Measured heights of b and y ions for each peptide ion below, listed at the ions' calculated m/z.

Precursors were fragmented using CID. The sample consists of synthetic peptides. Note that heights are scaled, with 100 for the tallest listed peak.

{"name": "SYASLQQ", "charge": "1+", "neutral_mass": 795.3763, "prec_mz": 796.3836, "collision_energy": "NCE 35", "ions": {"275.135": [32, "y2"], "322.140": [4, "b3"], "388.219": [11, "y3"], "409.172": [6, "b4"], "475.251": [20, "y4"], "522.256": [34, "b5"], "546.288": [40, "y5"], "650.314": [100, "b6"]}}

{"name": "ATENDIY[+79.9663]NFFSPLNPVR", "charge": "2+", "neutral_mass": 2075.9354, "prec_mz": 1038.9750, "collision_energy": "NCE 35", "ions": {"371.240": [15, "y3"], "485.283": [7, "y4"], "531.205": [5, "b5"], "538.798": [1, "y9++"], "595.819": [2, "y10++"], "598.367": [4, "y5"], "644.289": [5, "b6"], "695.420": [100, "y6"], "717.334": [4, "y11++"], "773.876": [4, "y12++"], "782.452": [80, "y7"], "831.390": [3, "y13++"], "887.318": [7, "b7"], "888.411": [10, "y14++"], "929.520": [36, "y8"], "952.933": [6, "y15++"], "1001.361": [12, "b8"], "1003.456": [2, "y16++"], "1076.589": [14, "y9"], "1148.430": [17, "b9"], "1190.632": [19, "y10"], "1295.498": [30, "b10"], "1382.530": [29, "b11"], "1433.661": [39, "y11"], "1546.745": [9, "y12"], "1592.667": [7, "b13"], "1661.772": [4, "y13"], "1706.710": [18, "b14"], "1775.815": [2, "y14"], "1902.831": [5, "b16"]}}

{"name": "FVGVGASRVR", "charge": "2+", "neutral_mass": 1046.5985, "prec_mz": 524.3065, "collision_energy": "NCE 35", "ions": {"175.119": [40, "y1"], "247.144": [43, "b2"], "274.187": [12, "y2"], "294.682": [2, "y5++"], "304.166": [49, "b3"], "323.193": [12, "y6++"], "372.727": [24, "y7++"], "401.238": [100, "y8++"], "403.234": [14, "b4"], "430.288": [12, "y3"], "437.251": [6, "b9++"], "450.772": [23, "y9++"], "460.255": [9, "b5"], "517.320": [15, "y4"], "531.293": [1, "b6"], "588.358": [42, "y5"], "618.325": [12, "b7"], "645.379": [51, "y6"], "744.448": [7, "y7"], "774.426": [23, "b8"], "801.469": [49, "y8"], "873.494": [35, "b9"], "900.537": [1, "y9"]}}

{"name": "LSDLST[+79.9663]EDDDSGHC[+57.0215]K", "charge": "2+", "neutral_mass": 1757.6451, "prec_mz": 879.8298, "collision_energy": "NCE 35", "ions": {"307.143": [24, "y2"], "316.150": [65, "b3"], "409.659": [5, "y7++"], "429.234": [36, "b4"], "444.202": [12, "y3"], "467.172": [2, "y8++"], "501.224": [19, "y4"], "516.266": [17, "b5"], "531.693": [5, "y9++"], "588.256": [73, "y5"], "622.200": [2, "y10++"], "665.716": [14, "y11++"], "697.280": [10, "b6"], "703.283": [66, "y6"], "722.258": [68, "y12++"], "779.772": [92, "y13++"], "806.777": [9, "b14++"], "818.310": [98, "y7"], "823.288": [30, "y14++"], "826.323": [53, "b7"], "933.337": [100, "y8"], "941.350": [24, "b8"], "1056.377": [27, "b9"], "1062.379": [68, "y9"], "1171.404": [21, "b10"], "1243.393": [18, "y10"], "1258.436": [5, "b11"], "1330.425": [35, "y11"], "1443.509": [7, "y12"], "1452.516": [13, "b13"], "1558.536": [2, "y13"], "1612.547": [1, "b14"]}}